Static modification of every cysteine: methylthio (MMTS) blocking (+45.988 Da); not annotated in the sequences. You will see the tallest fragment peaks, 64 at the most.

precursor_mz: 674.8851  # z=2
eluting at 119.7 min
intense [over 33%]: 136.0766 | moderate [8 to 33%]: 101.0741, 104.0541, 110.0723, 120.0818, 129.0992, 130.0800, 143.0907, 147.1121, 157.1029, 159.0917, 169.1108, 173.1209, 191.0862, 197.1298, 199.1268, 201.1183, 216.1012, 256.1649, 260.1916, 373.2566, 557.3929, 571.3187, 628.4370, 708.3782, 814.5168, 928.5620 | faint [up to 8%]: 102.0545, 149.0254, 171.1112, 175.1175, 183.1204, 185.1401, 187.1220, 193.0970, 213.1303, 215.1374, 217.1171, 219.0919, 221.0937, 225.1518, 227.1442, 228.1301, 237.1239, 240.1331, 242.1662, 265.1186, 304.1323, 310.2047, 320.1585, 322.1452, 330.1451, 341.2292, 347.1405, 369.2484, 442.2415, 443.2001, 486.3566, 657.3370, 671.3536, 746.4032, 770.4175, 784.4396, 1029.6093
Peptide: VGYTNWAALILK [99%]
Mods: none
Molecular formula: C65H101N15O16
Theoretical neutral mass: 1347.7551 Da
Intensity explained: 35%
Bond coverage: 7 of 11
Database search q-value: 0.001
Stretches of unproven order: V1-Y3
Peak annotations: immonium Y 136.0766, y1 147.1121, immonium W 159.0917, AAL internal 256.1649, b3 320.1585, AALI internal 369.2484, WAAL internal 442.2415, NWAA internal 443.2001, y4 486.3566, y5 557.3929, y6 628.4370, y7 814.5168, y8 928.5620, y9 1029.6093

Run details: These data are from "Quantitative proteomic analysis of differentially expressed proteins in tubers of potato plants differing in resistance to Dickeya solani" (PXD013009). The specimen is from Solanum tuberosum. Proteolysis was carried out with trypsin. Instrument | Q Exactive.